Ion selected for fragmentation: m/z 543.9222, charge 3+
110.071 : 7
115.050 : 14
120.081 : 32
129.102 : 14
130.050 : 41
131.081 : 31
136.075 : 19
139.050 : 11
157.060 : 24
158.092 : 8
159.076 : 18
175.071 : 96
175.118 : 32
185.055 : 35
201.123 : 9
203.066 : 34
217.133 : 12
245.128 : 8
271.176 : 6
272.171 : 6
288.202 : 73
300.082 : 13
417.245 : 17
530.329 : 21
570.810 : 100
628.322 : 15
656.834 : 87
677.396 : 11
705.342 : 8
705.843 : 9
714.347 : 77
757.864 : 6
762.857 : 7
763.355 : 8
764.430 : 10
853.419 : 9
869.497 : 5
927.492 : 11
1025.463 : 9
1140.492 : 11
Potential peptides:
1. DSDGDGRYSFLELR, 0.99
Formula: C69H104N20O26 | Theoretical neutral mass: 1628.7431 Da | Error: +1.0 ppm | Explained intensity: 75% | Bonds covered: 12 of 13 | Observed mass: 1628.745 Da | Residues the ladder does not order: G6-R7
Matched peaks: y1+ at 175.118; y2+ at 288.202; y3+ at 417.245; y4+ at 530.329; y5+ at 677.396; y6+ at 764.430; y7+ at 927.492; y9++ at 570.810; y10++ at 628.322; y11++ at 656.834; y12++ at 714.347; y13++ at 757.864; b2+ at 203.066; y1-NH3+ at 158.092; y2-NH3+ at 271.176; y12-H2O++ at 705.342; b2-H2O+ at 185.055; b3-H2O+ at 300.082; a2+ at 175.071; imm(F) at 120.081; imm(Y) at 136.075; y12-H2O++ 13C at 705.843

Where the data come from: Sample from Homo sapiens. Sample details: material: urine; clinical group: healthy; extract: protein fraction (ultrafiltration retentate, digested); fraction: fraction 6; method: LC-MS/MS, Q Exactive. The fragments were produced by HCD.